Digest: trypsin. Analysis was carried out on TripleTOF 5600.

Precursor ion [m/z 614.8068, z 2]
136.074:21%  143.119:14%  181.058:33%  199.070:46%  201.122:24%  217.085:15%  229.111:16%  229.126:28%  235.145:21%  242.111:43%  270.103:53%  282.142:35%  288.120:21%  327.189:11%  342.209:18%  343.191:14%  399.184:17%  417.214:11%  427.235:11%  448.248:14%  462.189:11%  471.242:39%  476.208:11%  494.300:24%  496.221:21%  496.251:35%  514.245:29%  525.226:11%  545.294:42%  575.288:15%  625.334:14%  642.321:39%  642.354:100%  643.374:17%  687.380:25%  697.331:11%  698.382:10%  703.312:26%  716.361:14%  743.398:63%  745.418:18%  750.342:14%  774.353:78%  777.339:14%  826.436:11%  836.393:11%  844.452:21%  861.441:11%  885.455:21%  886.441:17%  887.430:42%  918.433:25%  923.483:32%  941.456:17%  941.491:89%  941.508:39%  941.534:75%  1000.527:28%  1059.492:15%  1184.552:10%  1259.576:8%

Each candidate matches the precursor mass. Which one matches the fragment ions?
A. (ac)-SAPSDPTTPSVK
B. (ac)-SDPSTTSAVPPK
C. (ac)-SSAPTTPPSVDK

Best fit: C
How many b and y ions does each candidate match? 1 for A, 0 for B and 9 for C.

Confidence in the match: firm, 99%
Annotation: 642.35 = y6, 941.49 = y9, 743.40 = y7, 199.07 = b2-H2O, 545.29 = y5, 471.24 = y9^2+, 923.48 = y9-H2O, 288.12 = b3, 844.45 = y8, 217.09 = b2, 448.25 = y4, 625.33 = y6-NH3, 826.44 = y8-H2O